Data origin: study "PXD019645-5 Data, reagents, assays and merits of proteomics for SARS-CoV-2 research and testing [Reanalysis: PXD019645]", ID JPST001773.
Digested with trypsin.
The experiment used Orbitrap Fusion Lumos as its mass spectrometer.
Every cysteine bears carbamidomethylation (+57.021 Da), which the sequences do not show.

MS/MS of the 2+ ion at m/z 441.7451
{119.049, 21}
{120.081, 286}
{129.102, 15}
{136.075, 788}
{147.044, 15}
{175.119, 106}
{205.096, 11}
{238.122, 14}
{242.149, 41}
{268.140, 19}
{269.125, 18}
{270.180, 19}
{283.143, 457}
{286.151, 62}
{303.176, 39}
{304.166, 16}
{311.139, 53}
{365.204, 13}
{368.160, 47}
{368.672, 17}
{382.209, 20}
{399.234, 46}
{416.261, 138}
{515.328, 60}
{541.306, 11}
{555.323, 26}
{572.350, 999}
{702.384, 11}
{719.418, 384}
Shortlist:
1) YFGVLQR (99%)
Formula: C42H63N11O10
Intensity explained: 95%
Cleavages seen: 6 of 6
Observed mass: 881.476 Da
Residues whose order the peaks leave open: none
Labelled peaks: Imm-F 120.081 | Imm-Y 136.075 | y1 175.119 | internal FG 205.096 | internal LQ 242.149 | internal GVL 270.180 | a2 283.143 | y2-NH3 286.151 | y2 303.176 | internal FGV 304.166 | b2 311.139 | b3 368.160 | y3-NH3 399.234 | y3 416.261 | y4 515.328 | y5-NH3 555.323 | y5 572.350 | y6 719.418